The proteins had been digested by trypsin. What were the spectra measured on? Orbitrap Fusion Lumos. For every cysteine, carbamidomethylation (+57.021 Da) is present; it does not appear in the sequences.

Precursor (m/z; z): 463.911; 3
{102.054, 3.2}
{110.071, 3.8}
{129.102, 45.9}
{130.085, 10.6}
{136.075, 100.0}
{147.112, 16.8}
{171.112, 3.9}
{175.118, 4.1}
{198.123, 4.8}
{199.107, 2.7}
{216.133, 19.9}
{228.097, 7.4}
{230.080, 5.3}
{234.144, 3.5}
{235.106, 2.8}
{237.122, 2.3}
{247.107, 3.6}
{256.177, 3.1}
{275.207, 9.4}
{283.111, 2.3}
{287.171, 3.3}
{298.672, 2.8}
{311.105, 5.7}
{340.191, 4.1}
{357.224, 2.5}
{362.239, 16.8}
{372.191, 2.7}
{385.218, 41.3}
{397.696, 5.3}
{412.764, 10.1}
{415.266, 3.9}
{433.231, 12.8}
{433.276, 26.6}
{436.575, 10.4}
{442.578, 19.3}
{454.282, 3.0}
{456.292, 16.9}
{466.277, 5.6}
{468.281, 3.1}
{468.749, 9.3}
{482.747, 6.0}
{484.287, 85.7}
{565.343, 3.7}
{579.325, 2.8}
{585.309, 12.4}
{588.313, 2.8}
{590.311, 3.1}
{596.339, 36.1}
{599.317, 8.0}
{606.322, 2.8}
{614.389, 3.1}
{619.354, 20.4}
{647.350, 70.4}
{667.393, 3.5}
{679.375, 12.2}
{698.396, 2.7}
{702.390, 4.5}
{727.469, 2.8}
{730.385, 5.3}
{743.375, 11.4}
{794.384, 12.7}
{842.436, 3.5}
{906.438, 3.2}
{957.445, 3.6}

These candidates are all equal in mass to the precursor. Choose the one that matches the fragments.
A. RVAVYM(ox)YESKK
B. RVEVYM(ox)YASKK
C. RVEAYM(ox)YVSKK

Answer: B
The counts of b and y ions that match are 4 for A, 16 for B and 5 for C.

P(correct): 0.99
Identified fragments: Imm-E at 102.054 | y1-H2O at 129.102 | y1-NH3 at 130.085 | Imm-Y at 136.075 | y1 at 147.112 | internal SK-H2O at 198.123 | internal SK at 216.133 | internal YA at 235.106 | b2 at 256.177 | y2 at 275.207 | internal YM(ox)-CO at 283.111 | internal ASK at 287.171 | y5²⁺ at 298.672 | internal YM(ox) at 311.105 | y6-CH4SO²⁺ at 340.191 | a3 at 357.224 | y3 at 362.239 | y6²⁺ at 372.191 | b3 at 385.218 | b6²⁺ at 397.696 | y4-H2O at 415.266 | y4 at 433.276 | precursor-CH4SO³⁺ at 442.578 | a4 at 456.292 | b4-H2O at 466.277 | b4 at 484.287 | y5 at 596.339 | a5 at 619.354 | b5 at 647.350 | y6-CH4SO at 679.375 | b6-CH4SO at 730.385 | y6 at 743.375 | b6 at 794.384 | y7-CH4SO at 842.436 | y7 at 906.438 | b7 at 957.445